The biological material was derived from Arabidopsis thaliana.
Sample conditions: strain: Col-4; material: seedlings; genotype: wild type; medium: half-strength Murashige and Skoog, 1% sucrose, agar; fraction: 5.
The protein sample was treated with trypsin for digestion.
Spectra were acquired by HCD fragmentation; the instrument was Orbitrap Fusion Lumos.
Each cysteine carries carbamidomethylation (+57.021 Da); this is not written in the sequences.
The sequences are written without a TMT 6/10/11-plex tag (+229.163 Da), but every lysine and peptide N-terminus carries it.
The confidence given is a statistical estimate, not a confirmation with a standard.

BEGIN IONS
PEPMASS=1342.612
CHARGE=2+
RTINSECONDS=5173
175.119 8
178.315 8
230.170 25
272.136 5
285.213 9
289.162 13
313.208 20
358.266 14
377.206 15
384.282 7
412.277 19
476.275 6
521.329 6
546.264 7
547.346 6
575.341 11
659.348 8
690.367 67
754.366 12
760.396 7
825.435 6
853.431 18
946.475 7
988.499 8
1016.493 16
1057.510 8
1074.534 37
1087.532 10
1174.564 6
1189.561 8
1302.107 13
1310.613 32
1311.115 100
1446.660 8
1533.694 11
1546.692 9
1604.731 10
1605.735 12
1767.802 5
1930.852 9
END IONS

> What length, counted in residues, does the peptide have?
Residues: 20.

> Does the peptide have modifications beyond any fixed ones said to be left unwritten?
Yes, it is modified: oxidation on M1.

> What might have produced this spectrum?
M(ox)VYDYYASGAEDQWTLQENR, high, 99%

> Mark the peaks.
175.119  y1
230.170  cleaved tag
272.136  y2-NH3
289.162  y2
377.206  b1
412.277  b2-CH4SO
476.275  b2
546.264  y4
575.341  b3-CH4SO
659.348  y5
690.367  b4-CH4SO
754.366  b4
760.396  y6
853.431  b5-CH4SO
946.475  y7
1016.493  b6-CH4SO
1057.510  y8-NH3
1074.534  y8
1087.532  b7-CH4SO
1174.564  b8-CH4SO
1189.561  y9
1310.613  prec-CH4SO²⁺
1446.660  y12
1533.694  y13
1546.692  b12-CH4SO
1604.731  y14
1605.735  y14 iso1
1767.802  y15
1930.852  y16

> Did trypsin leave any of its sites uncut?
Count: 0.

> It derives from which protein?
Glycolate oxidase 1 (GLO1, Q9LRR9), residues 20 to 39 (not unique: other genes encoding it, 8).

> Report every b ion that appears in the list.
b1, b2 and b4.